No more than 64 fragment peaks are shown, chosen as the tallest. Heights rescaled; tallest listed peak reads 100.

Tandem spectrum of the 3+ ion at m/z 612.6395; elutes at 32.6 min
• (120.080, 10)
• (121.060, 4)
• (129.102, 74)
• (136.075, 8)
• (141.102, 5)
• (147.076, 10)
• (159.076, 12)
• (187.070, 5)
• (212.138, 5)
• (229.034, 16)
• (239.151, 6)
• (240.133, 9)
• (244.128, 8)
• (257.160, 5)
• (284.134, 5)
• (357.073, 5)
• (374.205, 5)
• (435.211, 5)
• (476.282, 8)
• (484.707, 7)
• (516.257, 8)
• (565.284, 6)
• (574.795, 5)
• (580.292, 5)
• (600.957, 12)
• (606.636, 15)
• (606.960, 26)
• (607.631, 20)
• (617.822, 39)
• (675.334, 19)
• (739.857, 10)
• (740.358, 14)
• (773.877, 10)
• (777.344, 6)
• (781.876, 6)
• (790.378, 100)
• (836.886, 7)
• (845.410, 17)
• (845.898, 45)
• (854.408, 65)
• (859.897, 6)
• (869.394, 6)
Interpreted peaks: y4+ = 476.282, y6++ +RD = 374.205, y11++ = 617.822, y12++ +D = 675.334, y13++ +E = 739.857, y14++ +T = 790.378, y15++ +Q = 854.408, b2+ +KQ = 257.160, b4++ +TE = 244.128, y15-H2O++ = 845.410, y15-NH3++ = 845.898, b2-H2O+ = 239.151, b2-NH3+ = 240.133, b2-H2O++ = 120.080, parent-H2O+++ = 606.636, parent-NH3+++ = 606.960, AS internal = 159.076, y13++ isotope = 740.358
Likeliest peptide: KQTEDSLASERDRLTS
Assignment confidence: 90%
Intensity explained: 62% | Cleavages seen: 7 of 15 | Protein match: Kinectin (KTN1, Q86UP2) | Position in protein: 617-632 | Taxon: Homo sapiens | Precursor neutral mass: 1834.897 Da | Residues whose order the peaks leave open: S6-E10, R11-D12, R13-S16

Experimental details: The sample originates from Homo sapiens. Sample details: material: frontal cortex; clinical group: Alzheimer's disease. The protein sample was treated with Lys-N for digestion. Precursors were fragmented using HCD; instrument: Orbitrap Eclipse.